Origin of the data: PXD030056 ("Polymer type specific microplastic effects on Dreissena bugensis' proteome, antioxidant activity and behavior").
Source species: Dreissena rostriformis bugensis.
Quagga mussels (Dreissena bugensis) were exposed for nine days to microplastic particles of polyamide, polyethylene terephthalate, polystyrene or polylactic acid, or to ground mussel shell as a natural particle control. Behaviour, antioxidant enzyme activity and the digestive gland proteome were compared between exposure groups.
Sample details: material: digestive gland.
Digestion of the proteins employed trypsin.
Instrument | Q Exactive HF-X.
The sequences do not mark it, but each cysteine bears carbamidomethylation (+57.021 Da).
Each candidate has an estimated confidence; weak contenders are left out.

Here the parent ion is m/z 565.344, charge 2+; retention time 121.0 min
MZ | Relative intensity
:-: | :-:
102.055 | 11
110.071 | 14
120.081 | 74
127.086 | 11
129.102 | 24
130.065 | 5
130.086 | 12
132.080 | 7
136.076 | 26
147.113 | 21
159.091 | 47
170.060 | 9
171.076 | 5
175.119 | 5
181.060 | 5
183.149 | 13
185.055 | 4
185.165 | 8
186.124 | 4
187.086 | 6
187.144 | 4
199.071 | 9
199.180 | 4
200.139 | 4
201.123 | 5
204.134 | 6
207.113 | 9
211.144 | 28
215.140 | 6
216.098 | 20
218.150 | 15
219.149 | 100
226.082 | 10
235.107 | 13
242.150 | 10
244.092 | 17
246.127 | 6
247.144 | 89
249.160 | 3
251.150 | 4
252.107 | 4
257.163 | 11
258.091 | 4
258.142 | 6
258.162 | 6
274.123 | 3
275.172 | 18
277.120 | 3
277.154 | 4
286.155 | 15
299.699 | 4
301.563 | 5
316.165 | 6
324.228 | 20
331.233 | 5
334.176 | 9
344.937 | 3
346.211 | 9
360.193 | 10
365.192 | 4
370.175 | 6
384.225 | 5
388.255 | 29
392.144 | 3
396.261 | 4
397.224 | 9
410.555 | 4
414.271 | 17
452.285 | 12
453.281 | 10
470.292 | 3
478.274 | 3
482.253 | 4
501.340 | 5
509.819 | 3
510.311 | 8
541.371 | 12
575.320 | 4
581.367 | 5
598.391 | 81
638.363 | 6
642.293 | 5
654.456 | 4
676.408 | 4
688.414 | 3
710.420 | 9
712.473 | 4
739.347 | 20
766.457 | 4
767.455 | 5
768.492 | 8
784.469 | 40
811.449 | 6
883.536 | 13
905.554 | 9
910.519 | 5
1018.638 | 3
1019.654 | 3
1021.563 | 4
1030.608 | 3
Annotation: 147.113 y1; 275.172 y2; 388.255 y3; 501.340 y4; 598.391 y5; 299.699 y5²⁺; 784.469 y6; 883.536 y7; 1030.608 y8; 247.144 b2; 346.211 b3; 129.102 y1-H2O; 130.086 y1-NH3; 257.163 y2-H2O; 258.142 y2-NH3; 581.367 y5-NH3; 384.225 y6-NH3²⁺; 219.149 a2; 183.149 int(PI-CO); 211.144 int(PI); 242.150 int(IQ); 258.162 int(VW-CO); 286.155 int(VW); 324.228 int(PII); 397.224 int(WPI); 452.285 int(PIIQ); 510.311 int(WPII); 120.081 imm F; 159.091 imm W
Candidate: VFVWPIIQK
Estimated probability: 99%
Modified residues: none
Share of listed intensity explained: 59%
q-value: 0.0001
Protein: Band 7 domain-containing protein (DPMN_150656, A0A9D4FI36)
Position in protein: 30-38
Precursor neutral mass: 1128.673 Da
Order not fixed by the main ion series: none
Probable co-eluting peptide: NEVSFVIHNLPIIAK [z=3] - 218.150 y2; 244.092 b2; 331.233 y3; 541.371 y5; 654.456 y6; 768.492 y7; 905.554 y8; 1018.638 y9